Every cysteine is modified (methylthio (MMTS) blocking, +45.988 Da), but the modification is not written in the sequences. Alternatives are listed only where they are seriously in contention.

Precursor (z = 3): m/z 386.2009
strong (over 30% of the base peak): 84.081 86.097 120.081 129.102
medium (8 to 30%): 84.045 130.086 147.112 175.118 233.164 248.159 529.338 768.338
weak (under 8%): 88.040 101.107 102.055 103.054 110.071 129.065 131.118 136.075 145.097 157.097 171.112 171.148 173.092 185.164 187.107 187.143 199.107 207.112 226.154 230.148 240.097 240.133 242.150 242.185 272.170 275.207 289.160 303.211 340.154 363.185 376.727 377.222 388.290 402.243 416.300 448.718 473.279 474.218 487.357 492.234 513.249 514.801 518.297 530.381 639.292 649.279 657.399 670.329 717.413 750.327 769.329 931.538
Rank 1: FIKEFEDTK
Estimated confidence: 99%
PTMs: none
Formula: C54H81N11O17
Calculated mass: 1155.5812 Da
Precursor mass error: -0.3 ppm
Protein's organism: Saccharomyces cerevisiae
Precursor neutral mass: 1155.581 Da
Peaks accounted for: imm. E-18 (84.05); imm. K-17 (84.08); imm. L/I (86.10); imm. D (88.04); imm. K (101.11); imm. E (102.06); imm. F (120.08); y_1-18 (129.10); y_1-17 (130.09); y_1 (147.11); y_3-18(2+) (173.09); y_2-18 (230.15); a_2 (233.16); internal-IK (242.19); y_2 (248.16); y_3 (363.19); y_7(2+) (448.72); y_4-18 (474.22); y_4 (492.23); b_4 (518.30); y_5 (639.29); y_6-18 (750.33); y_6 (768.34)

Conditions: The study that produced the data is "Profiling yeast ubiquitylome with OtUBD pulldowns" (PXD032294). The sample analysed here came from Saccharomyces cerevisiae. Experimental condition: material: whole cell lysate, affinity pulldown eluate; medium: YPD; time: mid-exponential phase. Proteins were digested with trypsin. Tandem mass spectra were obtained on Q Exactive.